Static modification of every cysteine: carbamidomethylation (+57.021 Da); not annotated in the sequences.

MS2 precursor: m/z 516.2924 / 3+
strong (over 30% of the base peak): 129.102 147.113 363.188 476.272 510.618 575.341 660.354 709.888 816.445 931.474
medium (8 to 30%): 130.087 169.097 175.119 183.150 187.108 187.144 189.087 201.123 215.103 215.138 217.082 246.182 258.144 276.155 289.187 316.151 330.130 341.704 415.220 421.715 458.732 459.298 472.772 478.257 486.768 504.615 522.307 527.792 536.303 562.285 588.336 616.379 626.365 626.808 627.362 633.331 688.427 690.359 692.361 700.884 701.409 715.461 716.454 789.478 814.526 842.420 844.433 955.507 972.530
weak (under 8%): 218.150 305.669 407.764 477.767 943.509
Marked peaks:
- y12^2+, 709.888
- parent-NH3^3+, 510.618
- y1-H2O, 129.102
- y11^2+, 660.354
- y1, 147.113
- y4, 476.272
- y3, 363.188
- y5, 575.341
- int(SE), 217.082
- b9^2+, 536.303
- y1-NH3, 130.087
- b8^2+, 486.768
- b8-NH3^2+, 478.257
- y6, 688.427
- y2-H2O, 258.144
- b7-NH3^2+, 421.715
- int(TL), 215.138
- y2, 276.155
- y7, 789.478
- b5, 627.362
- int(SE-CO), 189.087
- int(LS), 201.123
- int(TL-CO), 187.144
- b12^2+, 700.884
- b8-NH3, 955.507
- b9-NH3^2+, 527.792
- b7-NH3, 842.420
- b8, 972.530
- b5-NH3^2+, 305.669
- b8-H2O^2+, 477.767
Potential peptides:
1) KVNREMTLVLSEK (firm, 99%)
Molecular formula: C66H119N19O21S
Calculated mass: 1545.8549 Da
Backbone bonds with an ion: 10 of 12

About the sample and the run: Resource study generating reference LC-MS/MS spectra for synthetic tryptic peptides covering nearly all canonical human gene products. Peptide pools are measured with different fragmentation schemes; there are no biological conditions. Conditions of this sample: run type: standard. Dissociation method: HCD. Origin: chemical peptide synthesis.